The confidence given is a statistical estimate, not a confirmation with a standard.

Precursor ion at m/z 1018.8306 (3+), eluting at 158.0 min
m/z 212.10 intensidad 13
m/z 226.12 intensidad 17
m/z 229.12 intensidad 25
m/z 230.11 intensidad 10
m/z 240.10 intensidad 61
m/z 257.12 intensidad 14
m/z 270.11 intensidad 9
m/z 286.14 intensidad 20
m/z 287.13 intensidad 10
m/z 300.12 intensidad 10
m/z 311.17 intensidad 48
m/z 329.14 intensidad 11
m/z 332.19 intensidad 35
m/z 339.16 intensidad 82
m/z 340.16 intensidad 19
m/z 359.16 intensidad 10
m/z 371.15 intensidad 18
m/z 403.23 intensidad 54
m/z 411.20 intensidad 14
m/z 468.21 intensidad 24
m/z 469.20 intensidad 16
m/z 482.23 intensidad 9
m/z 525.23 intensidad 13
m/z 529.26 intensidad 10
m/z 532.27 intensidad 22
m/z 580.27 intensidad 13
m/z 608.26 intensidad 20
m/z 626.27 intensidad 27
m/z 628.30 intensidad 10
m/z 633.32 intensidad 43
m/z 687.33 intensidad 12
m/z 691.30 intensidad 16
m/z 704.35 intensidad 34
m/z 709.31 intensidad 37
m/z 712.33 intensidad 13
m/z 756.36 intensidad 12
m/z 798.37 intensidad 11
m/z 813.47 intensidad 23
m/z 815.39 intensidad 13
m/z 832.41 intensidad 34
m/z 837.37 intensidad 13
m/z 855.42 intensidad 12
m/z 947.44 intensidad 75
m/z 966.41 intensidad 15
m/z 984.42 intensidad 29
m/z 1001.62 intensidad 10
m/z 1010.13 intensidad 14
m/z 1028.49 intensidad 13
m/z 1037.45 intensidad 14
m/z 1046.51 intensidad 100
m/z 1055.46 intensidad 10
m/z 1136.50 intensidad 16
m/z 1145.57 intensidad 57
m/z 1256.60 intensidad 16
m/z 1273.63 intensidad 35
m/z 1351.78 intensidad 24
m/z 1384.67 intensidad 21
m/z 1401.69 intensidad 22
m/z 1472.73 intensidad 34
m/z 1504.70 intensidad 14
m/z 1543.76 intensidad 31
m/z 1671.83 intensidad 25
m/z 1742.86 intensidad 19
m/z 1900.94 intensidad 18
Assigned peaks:
332.19: y_3 +GQK
403.23: y_4 +A
532.27: y_5 +E
633.32: y_6 +T
704.35: y_7 +A
832.41: y_8 +Q
947.44: y_9 +D
1046.51: y_10 +V
1145.57: y_11 +V
1273.63: y_12 +Q
1401.69: y_13 +Q
1472.73: y_14 +A
1543.76: y_15 +A
1671.83: y_17 +GA
1742.86: y_18 +A
240.10: b_2 +[Gln->pyro-Glu]-QQ
339.16: b_3 +V
468.21: b_4 +E
525.23: b_5 +G
626.27: b_6 +T
984.42: b_9 +TQE
1055.46: b_10 +A
687.33: y_7-NH3
815.39: y_8-NH3
1028.49: y_10-H2O
1256.60: y_12-NH3
1384.67: y_13-NH3
608.26: b_6-H2O
709.31: b_7-H2O
837.37: b_8-H2O
966.41: b_9-H2O
1037.45: b_10-H2O
1136.50: b_11-H2O
212.10: a_2
311.17: a_3
229.12: internal VE
230.11: internal TQ
257.12: internal QQ
286.14: internal VEG
287.13: internal SAAG
329.14: internal QEA
359.16: internal TQE
Putative IDs:
1. [Gln->pyro-Glu]-QQVEGTTQEAVSAAGAAAQQVVDQATEAGQK (strong, 90%)
Modified residues: cyclisation to pyroglutamate on the N-terminus | Chemical formula: C125H204N38O51 | Monoisotopic mass: 3053.4538 Da | Mass error: +5.3 ppm | Bond coverage: 22 of 30 | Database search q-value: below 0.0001 | Organism: Macaca mulatta | Precursor neutral mass: 3053.470 Da | Order taken from the database: Q1-Q2, T7-E9, V11-A13, G15-A16, G29-K31

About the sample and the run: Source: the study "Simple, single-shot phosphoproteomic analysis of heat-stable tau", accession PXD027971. The study's record names Macaca mulatta and Rattus norvegicus. Sample details: material: dorsolateral prefrontal cortex; time: 15.5 years of age; age group: young; extract: heat-stable fraction, total lysate (unenriched). enzyme=trypsin. Data were collected on Q Exactive.